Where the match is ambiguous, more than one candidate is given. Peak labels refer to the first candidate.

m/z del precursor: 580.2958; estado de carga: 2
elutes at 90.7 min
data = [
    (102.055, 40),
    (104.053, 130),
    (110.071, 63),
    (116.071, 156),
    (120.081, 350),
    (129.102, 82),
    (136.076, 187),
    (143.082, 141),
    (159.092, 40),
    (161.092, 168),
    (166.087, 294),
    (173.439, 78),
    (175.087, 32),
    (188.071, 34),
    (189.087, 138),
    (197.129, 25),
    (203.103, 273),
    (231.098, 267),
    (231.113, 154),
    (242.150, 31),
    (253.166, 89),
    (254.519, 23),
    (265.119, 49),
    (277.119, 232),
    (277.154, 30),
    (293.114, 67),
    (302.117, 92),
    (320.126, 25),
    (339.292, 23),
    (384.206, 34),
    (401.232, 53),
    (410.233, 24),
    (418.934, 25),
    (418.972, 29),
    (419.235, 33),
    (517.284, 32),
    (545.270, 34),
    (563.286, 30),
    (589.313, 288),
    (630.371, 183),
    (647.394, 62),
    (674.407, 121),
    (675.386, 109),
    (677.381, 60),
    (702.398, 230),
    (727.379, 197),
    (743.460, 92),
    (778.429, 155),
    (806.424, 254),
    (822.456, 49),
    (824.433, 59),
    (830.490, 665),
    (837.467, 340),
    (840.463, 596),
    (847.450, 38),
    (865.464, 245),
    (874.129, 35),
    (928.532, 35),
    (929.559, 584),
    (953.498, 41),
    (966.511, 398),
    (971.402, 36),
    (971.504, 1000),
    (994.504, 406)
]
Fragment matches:
Imm-E 102.06
Imm-M 104.05
Imm-F 120.08
Imm-Y 136.08
a2 161.09
y1 166.09
b2 189.09
internal YE-CO 265.12
y2-H2O 277.12
internal LY 277.15
internal YE 293.11
b3-H2O 302.12
b3 320.13
internal MLR 401.23
b5 589.31
a6 674.41
b6 702.40
y5 727.38
y6-H2O 822.46
a7 837.47
y6 840.46
b7-H2O 847.45
b7 865.46
y7-H2O 953.50
a8 966.51
y7 971.50
b8 994.50
Top candidate: STMLRLYEF
Est. probability: 99%
Calculated monoisotopic mass: 1158.5743 Da
Precursor error: +2.3 ppm
Share of listed intensity explained: 59%
Cleavages seen: 7 of 8
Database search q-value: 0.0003
Source protein: Lanosterol 14-alpha demethylase (CYP51A1, Q16850)
Taxon: Homo sapiens
Precursor neutral mass: 1158.577 Da
Stretches of unproven order: S1-T2

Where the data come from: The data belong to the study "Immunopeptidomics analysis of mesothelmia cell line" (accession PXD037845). Organism: Homo sapiens. No protease was added before measurement. The mass spectrometer was Orbitrap Fusion.